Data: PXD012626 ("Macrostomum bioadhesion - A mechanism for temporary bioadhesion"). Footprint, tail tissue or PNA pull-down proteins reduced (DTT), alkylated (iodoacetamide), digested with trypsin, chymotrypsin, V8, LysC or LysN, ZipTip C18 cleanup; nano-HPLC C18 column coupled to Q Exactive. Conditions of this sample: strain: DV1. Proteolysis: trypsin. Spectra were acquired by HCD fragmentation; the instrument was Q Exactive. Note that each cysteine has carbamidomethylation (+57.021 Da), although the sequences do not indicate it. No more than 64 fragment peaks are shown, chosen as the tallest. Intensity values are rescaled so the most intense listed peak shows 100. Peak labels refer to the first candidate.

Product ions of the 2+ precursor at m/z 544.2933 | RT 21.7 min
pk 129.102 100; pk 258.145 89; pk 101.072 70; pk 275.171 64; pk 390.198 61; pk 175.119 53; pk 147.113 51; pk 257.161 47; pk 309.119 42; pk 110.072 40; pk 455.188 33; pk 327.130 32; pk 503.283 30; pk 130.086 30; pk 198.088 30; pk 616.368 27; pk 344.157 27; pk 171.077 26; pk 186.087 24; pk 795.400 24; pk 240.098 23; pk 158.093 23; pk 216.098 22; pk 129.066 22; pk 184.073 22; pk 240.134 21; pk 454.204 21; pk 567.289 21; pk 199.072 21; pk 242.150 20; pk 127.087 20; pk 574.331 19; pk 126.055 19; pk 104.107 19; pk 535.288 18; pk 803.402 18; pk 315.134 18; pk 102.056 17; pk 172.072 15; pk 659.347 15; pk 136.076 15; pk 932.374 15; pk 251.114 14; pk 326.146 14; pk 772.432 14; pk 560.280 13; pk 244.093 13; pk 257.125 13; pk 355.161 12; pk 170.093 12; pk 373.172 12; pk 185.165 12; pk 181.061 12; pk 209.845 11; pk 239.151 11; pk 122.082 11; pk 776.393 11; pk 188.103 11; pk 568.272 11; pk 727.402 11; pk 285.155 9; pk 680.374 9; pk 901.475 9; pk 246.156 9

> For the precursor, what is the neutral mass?
In daltons, 1086.572, from (m/z − 1.00728) × 2.

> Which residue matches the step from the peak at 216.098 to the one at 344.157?
Taking the difference yields 128.059, in agreement with glutamine (Q), residue mass 128.059.

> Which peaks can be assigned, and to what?
- 101.072: a1
- 129.102: y1-H2O
- 130.086: y1-NH3
- 147.113: y1
- 188.103: a2
- 198.088: b2-H2O
- 199.072: b2-NH3
- 216.098: b2
- 242.150: QL internal
- 244.093: DQ internal
- 257.125: QQ internal
- 257.161: y2-H2O
- 258.145: y2-NH3
- 275.171: y2
- 326.146: b3-H2O
- 327.130: b3-NH3
- 344.157: b3
- 373.172: y3-NH3
- 390.198: y3
- 454.204: b4-H2O
- 455.188: b4-NH3
- 503.283: y4
- 535.288: p-H2O++
- 567.289: b5-H2O
- 568.272: b5-NH3
- 616.368: y5
- 680.374: b6-H2O
- 727.402: y6-NH3
- 795.400: b7-H2O

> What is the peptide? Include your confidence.
QSQQLIDQK (confident)

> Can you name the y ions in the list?
y1, y2, y3, y4 and y5.